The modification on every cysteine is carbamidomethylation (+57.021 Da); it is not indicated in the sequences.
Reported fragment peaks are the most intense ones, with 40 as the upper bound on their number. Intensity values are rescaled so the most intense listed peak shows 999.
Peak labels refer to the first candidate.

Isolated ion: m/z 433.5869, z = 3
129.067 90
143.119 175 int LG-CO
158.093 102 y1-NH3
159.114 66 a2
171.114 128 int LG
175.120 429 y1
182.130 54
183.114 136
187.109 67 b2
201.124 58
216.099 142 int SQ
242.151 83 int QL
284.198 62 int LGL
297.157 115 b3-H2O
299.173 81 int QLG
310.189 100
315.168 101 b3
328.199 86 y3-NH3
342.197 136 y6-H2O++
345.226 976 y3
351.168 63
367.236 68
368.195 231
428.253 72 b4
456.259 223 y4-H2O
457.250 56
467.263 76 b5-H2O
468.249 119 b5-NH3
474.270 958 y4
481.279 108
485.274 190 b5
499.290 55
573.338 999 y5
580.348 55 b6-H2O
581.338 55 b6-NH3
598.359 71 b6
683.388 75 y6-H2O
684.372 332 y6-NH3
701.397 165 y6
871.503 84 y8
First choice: VSQLGLQVEGLR
Estimated confidence: very high
Elemental formula: C56H99N17O18
Error: +2.7 ppm
Matched intensity: 86%
Source protein: Leucine-rich repeat-containing protein 45 (LRRC45, Q96CN5)
Residues whose order the peaks leave open: V1-S2, G10-L11

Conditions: Source organism: Homo sapiens. The digestion used trypsin. Fragmented using HCD.